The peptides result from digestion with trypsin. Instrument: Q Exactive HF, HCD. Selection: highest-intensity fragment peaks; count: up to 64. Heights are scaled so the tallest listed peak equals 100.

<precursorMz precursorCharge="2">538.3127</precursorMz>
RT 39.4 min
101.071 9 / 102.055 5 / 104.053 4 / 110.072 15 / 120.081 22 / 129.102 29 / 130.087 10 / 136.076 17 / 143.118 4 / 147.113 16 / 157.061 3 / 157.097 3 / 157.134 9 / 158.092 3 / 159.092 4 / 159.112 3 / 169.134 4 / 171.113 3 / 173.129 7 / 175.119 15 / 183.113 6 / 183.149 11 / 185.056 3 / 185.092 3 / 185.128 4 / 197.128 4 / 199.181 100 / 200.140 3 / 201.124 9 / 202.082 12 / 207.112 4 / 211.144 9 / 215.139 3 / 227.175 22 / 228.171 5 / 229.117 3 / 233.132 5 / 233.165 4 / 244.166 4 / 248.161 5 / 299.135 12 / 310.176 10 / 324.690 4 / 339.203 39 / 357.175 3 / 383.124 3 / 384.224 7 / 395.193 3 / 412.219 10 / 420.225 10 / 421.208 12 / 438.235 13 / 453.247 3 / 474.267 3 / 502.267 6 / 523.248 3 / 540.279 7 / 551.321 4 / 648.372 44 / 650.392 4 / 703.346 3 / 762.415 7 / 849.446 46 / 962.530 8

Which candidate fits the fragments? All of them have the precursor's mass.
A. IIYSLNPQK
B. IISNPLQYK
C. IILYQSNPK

The answer is B. Matched b and y ions: 4 for A, 10 for B and 5 for C.

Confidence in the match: almost certain
Peak assignments: 147.113 = y1, 310.176 = y2, 438.235 = y3, 551.321 = y4, 648.372 = y5, 324.690 = y5^2+, 762.415 = y6, 849.446 = y7, 962.530 = y8, 227.175 = b2, 129.102 = y1-18, 130.087 = y1-17, 420.225 = y3-18, 421.208 = y3-17, 199.181 = a2, 173.129 = int IS-28, 183.113 = int IS-18, 183.149 = int PL-28, 201.124 = int IS, 202.082 = int SN, 211.144 = int PL, 299.135 = int SNP, 339.203 = int PLQ, 412.219 = int ISNP, 453.247 = int NPLQ, 502.267 = int PLQY, 101.071 = Q immonium, 136.076 = Y immonium